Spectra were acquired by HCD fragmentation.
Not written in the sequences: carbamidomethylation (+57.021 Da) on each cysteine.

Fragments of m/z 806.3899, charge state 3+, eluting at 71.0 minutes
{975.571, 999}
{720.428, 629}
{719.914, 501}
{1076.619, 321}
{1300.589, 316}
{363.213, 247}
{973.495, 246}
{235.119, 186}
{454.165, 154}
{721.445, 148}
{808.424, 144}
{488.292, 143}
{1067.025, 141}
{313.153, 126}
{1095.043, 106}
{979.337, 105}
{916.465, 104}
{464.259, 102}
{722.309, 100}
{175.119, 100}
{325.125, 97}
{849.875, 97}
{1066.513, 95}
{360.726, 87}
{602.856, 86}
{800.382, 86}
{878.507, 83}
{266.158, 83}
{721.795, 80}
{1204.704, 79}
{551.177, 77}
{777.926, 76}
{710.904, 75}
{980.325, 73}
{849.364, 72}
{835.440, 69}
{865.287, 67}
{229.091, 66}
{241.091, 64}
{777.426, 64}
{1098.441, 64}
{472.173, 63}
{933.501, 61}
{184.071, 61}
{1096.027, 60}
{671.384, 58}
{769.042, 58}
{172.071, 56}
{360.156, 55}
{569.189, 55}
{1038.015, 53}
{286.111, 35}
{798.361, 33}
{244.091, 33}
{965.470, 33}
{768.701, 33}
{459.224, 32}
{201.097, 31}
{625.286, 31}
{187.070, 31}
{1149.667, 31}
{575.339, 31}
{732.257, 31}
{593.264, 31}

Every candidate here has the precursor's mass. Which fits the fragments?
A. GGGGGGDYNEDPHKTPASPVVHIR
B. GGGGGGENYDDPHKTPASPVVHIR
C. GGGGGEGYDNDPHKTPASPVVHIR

Select B (GGGGGGENYDDPHKTPASPVVHIR).

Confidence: secure, 99%
Assigned peaks: 172.071 is b3, 175.119 is y1, 187.070 is internal-GE, 201.097 is a4, 229.091 is b4, 235.119 is internal-PH, 244.091 is internal-EN, 266.158 is internal-HK, 286.111 is b5, 325.125 is b6-H2O, 360.726 is y6²⁺, 363.213 is internal-PHK, 454.165 is b7-H2O, 464.259 is internal-PHKT, 472.173 is b7, 488.292 is y9²⁺, 569.189 is b8-NH3, 602.856 is y11²⁺, 671.384 is y12²⁺, 710.904 is y13-H2O²⁺, 719.914 is y13²⁺, 721.795 is b15²⁺, 732.257 is b9-NH3, 777.426 is y14²⁺, 777.926 is y14²⁺ isotope, 800.382 is precursor-H2O³⁺, 849.364 is b18²⁺, 878.507 is y8, 916.465 is y16²⁺, 973.495 is y17²⁺, 975.571 is y9, 979.337 is b11, 1038.015 is y18²⁺, 1066.513 is y19²⁺, 1076.619 is y10, 1095.043 is y20²⁺, 1204.704 is y11